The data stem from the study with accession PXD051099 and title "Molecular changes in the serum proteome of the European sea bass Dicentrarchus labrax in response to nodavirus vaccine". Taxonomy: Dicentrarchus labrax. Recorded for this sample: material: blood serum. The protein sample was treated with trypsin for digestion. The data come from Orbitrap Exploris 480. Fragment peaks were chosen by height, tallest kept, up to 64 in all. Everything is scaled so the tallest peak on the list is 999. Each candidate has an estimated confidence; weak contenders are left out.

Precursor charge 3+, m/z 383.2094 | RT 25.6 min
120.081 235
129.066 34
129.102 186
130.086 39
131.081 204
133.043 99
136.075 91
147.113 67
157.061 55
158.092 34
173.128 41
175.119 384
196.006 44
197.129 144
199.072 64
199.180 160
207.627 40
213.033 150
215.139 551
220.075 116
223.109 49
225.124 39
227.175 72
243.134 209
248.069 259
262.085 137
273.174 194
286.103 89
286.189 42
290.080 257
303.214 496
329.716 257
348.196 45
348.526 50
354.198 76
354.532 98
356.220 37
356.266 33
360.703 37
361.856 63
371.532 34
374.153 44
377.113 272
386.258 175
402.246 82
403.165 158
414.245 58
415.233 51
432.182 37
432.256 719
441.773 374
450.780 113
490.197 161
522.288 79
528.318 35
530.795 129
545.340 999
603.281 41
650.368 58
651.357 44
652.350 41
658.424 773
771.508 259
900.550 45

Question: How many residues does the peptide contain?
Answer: 9 residues in total.

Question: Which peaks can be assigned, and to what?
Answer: 175.119: y1 | 303.214: y2 | 432.256: y3 | 545.340: y4 | 273.174: y4 2+ | 658.424: y5 | 329.716: y5 2+ | 771.508: y6 | 386.258: y6 2+ | 900.550: y7 | 450.780: y7 2+ | 530.795: y8 2+ | 354.198: y8 3+ | 248.069: b2 | 377.113: b3 | 490.197: b4 | 603.281: b5 | 158.092: y1-NH3 | 286.189: y2-NH3 | 414.245: y3-H2O | 415.233: y3-NH3 | 207.627: y3-H2O 2+ | 528.318: y4-NH3 | 441.773: y7-H2O 2+ | 220.075: a2 | 199.180: int(II-CO) | 215.139: int(EI-CO) | 225.124: int(EI-H2O) | 227.175: int(II) | 243.134: int(EI) | 262.085: int(C[Carbamidomethyl]E-CO) | 290.080: int(C[Carbamidomethyl]E) | 356.220: int(EII) | 403.165: int(C[Carbamidomethyl]EI) | 133.043: imm(C(cam)) | 354.532: y8 3+ isotope

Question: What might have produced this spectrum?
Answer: SC[Carbamidomethyl]EIIIEKR (0.99)